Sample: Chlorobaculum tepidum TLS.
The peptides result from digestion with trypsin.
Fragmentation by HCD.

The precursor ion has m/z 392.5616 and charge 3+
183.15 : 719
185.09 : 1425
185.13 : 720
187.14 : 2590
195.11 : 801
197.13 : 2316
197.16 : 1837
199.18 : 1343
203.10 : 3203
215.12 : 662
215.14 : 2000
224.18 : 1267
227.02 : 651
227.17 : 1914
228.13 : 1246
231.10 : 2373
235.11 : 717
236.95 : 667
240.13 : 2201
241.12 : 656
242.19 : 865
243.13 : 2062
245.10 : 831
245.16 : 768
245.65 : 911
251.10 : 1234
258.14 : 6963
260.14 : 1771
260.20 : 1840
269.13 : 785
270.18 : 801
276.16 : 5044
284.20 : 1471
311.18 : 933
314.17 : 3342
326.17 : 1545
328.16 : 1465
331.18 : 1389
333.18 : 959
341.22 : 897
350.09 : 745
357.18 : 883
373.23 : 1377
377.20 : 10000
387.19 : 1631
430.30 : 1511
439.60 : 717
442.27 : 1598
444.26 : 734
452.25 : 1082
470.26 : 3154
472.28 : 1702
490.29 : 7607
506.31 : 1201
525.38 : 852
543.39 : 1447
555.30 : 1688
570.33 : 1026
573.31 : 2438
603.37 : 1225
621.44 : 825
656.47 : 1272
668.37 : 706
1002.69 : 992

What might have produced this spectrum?
MKIEALLTEK - 0.99

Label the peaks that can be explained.
245.65 = y4²⁺; 258.14 = y2-H2O; 260.14 = b2; 276.16 = y2; 314.17 = IEA internal; 373.23 = b3; 377.20 = y3; 442.27 = KIEA internal; 472.28 = y4-H2O; 490.29 = y4; 555.30 = b5-H2O; 573.31 = b5; 603.37 = y5; 668.37 = b6-H2O

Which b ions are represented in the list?
b2, b3 and b5.